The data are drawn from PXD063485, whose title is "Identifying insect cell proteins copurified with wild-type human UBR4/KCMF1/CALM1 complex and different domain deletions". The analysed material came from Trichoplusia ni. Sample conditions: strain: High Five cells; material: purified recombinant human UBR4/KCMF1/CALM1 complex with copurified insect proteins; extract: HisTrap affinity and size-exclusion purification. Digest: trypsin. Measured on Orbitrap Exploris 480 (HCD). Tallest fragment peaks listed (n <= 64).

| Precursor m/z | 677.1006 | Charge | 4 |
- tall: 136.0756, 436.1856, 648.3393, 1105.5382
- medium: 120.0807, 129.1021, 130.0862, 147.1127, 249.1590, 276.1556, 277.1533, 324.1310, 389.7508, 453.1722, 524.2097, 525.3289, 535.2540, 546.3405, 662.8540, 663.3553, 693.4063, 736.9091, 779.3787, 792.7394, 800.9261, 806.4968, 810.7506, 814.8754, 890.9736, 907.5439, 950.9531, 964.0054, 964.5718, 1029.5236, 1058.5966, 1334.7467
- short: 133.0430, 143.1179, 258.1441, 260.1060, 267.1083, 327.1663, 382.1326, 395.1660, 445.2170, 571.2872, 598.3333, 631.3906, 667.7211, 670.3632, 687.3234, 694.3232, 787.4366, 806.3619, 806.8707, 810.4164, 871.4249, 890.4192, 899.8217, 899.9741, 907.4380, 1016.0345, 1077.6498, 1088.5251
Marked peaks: [(147.1127, "y1 +K"), (276.1556, "y2 +E"), (436.1856, "y3 +C[+57.0215]"), (535.2540, "y4 +V"), (648.3393, "y5 +L"), (779.3787, "y6 +M"), (907.4380, "y7 +Q"), (1105.5382, "y9 +PT"), (814.8754, "y14^2+"), (871.4249, "y15^2+ +L"), (810.4164, "y21^3+"), (277.1533, "b2 +YI"), (546.3405, "b4 +LR"), (693.4063, "b5 +F"), (806.4968, "b6 +L"), (907.5439, "b7 +T"), (964.5718, "b8 +G"), (1077.6498, "b9 +L"), (1334.7467, "b12 +AAD"), (800.9261, "b14^2+ +HE"), (899.9741, "b16^2+ +PT"), (964.0054, "b17^2+ +Q"), (1029.5236, "b18^2+ +M"), (810.7506, "b21^3+ +LVC[+57.0215]"), (129.1021, "y1-18"), (130.0862, "y1-17"), (258.1441, "y2-18"), (890.4192, "y7-17"), (445.2170, "y7-18^2+"), (1088.5251, "y9-17"), (806.3619, "y14-17^2+"), (890.9736, "b16-18^2+"), (249.1590, "a2"), (260.1060, "int. QM"), (267.1083, "int. HE"), (324.1310, "int. ADH"), (327.1663, "int. PTQ"), (382.1326, "int. DHE"), (395.1660, "int. AADH"), (453.1722, "int. ADHE"), (571.2872, "int. PTQML"), (670.3632, "int. PTQMLV"), (120.0807, "F immonium"), (133.0430, "C(cam) immonium"), (136.0756, "Y immonium"), (806.8707, "y14-17^2+ isotope")]
Top candidate: YILRFLTGLAADHEPTQMLVC[+57.0215]EK (0.99)
PTMs: carbamidomethylation on C21 | Formula: C121H193N31O35S2 | Calculated mass: 2704.3717 Da | Explained intensity: 82% | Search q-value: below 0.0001 | From protein: Protein purity of essence (LOC113494523, A0A7E5VK81) | Residues whose order the peaks leave open: Y1-I2, L3-R4, A10-D12, H13-E14, P15-T16